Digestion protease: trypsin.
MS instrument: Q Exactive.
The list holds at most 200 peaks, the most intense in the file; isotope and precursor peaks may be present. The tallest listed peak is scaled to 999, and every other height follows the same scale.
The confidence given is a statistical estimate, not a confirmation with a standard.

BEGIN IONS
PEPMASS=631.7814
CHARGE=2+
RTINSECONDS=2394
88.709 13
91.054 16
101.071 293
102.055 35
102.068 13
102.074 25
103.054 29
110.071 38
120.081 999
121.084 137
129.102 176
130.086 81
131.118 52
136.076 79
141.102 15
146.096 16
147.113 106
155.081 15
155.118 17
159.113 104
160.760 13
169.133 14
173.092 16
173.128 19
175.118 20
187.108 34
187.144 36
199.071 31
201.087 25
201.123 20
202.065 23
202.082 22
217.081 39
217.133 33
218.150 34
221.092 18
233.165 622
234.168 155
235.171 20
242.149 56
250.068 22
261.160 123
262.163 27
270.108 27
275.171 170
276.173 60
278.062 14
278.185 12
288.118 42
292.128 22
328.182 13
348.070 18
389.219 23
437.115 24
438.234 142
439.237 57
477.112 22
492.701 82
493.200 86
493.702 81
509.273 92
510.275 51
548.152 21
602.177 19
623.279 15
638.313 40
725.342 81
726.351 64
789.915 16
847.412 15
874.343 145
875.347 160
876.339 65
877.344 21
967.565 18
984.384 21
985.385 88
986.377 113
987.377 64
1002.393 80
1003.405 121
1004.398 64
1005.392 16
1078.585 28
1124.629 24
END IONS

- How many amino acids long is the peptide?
  Number of residues: 11.

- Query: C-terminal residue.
  The residue is lysine (K).

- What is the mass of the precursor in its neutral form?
  Subtract 1.00728 from the m/z and multiply the result by 2: 1261.548 Da.

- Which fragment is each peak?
  147.11: y1+ | 218.15: y2+ | 275.17: y3+ | 438.23: y4+ | 509.27: y5+ | 638.31: y6+ | 725.34: y7+ | 874.34: y8+ | 1002.39: y9+ | 261.16: b2+ | 389.22: b3+ | 129.10: y1-H2O+ | 130.09: y1-NH3+ | 201.12: y2-NH3+ | 984.38: y9-H2O+ | 492.70: y9-H2O++ | 233.17: a2+ | 173.09: internal EA-CO | 199.07: internal SE-H2O | 201.09: internal EA | 217.08: internal SE | 221.09: internal YG | 242.15: internal LQ | 250.07: internal QC(mmts)-CO | 270.11: internal SEA-H2O | 278.06: internal QC(mmts) | 288.12: internal SEA | 292.13: internal AYG | 437.12: internal C(mmts)SEA | 101.07: Q immonium | 102.06: E immonium | 120.08: F immonium | 136.08: Y immonium | 102.07: Q immonium isotope | 121.08: F immonium isotope | 234.17: a2+ isotope | 235.17: a2+ 2nd isotope | 262.16: b2+ isotope | 276.17: y3+ isotope | 439.24: y4+ isotope | 493.20: y9-H2O++ isotope | 493.70: y9-H2O++ 2nd isotope | 510.28: y5+ isotope | 726.35: y7+ isotope | 875.35: y8+ isotope

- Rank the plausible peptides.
  FLQC(mmts)SEAYGAK
Confidence: 99%

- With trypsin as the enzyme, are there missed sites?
  Zero.

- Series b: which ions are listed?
  b2 and b3.